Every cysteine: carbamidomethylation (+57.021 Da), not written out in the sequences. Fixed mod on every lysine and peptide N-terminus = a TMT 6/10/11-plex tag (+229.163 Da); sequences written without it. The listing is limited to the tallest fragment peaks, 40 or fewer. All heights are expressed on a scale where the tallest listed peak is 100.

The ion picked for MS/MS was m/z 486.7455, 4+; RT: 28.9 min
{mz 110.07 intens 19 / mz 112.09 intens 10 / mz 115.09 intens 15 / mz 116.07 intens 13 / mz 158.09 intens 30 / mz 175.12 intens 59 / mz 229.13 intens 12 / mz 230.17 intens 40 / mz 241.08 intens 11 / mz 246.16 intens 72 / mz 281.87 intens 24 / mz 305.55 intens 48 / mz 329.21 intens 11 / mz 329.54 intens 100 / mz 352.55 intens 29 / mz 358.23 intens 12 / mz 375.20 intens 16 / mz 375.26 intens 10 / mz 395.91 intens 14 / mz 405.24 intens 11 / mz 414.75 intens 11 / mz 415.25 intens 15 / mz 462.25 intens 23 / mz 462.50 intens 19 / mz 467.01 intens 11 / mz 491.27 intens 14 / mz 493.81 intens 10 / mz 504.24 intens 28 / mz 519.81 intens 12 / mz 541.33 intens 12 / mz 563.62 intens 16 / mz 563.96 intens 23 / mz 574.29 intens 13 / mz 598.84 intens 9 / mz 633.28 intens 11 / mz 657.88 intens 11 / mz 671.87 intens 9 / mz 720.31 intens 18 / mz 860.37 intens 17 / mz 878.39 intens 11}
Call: QRKDS[Phospho]ASEEEAR
Chance of being right: 90%
Close rivals: QRKDSAS[Phospho]EEEAR - 10%
These differ only in where the modification sits.
Formula: C70[13C]8H133N22[15N]2O31P; Precursor error: +0.7 ppm; Intensity explained: 57%; Cleavages seen: 8 of 11; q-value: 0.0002; From protein: Cell growth-regulating nucleolar protein (LYAR, Q9NX58); Precursor neutral mass: 1942.953 Da; Residues whose order the peaks leave open: R2-D4, S5-A6
Peak identities (best match): 112.09: Imm-R-NH3 | 158.09: y1-NH3 | 175.12: y1 | 229.13: y2-NH3 | 230.17: whole tag | 246.16: y2 | 329.54: b4+++ | 358.23: b1 | 375.20: y3 | 462.25: precursor-H3PO4++++ | 462.50: precursor-H3PO4++++ iso1 | 493.81: b4++ | 504.24: y4 | 633.28: y5 | 671.87: b8-H3PO4++ | 720.31: y6 | 860.37: y8-H3PO4

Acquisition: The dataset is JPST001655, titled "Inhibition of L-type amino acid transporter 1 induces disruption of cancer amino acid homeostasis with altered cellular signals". The sample is from Homo sapiens. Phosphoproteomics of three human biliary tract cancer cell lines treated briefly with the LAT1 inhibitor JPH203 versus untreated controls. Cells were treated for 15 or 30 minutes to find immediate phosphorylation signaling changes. Sample details: material: biliary tract cancer cells; strain: KKU-100; time: 30 min; extract: Fe(III)-IMAC phosphopeptide enrichment. Digestion was done with trypsin. The experiment used Q Exactive as its mass spectrometer.